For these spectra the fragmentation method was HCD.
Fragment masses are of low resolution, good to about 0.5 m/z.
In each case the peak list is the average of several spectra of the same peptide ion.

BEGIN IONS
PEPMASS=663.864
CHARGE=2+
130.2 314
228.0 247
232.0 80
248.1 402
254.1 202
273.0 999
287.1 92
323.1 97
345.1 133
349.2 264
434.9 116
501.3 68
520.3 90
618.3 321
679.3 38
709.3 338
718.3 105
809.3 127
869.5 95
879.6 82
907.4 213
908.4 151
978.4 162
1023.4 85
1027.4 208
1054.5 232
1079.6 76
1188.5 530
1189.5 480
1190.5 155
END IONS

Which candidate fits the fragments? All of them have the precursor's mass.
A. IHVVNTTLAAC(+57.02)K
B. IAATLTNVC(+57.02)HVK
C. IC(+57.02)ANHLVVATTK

Result: C, IC(+57.02)ANHLVVATTK. The b and y ion matches total 0 for A, 0 for B and 9 for C.

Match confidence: very strong, 99%
Marked peaks: 248.1 [y2], 345.1 [b3], 349.2 [y3], 434.9 [y8++], 501.3 [y5-H2O], 618.3 [y6], 709.3 [b6], 907.4 [b8], 908.4 [b8 isotope], 978.4 [b9], 1079.6 [b10]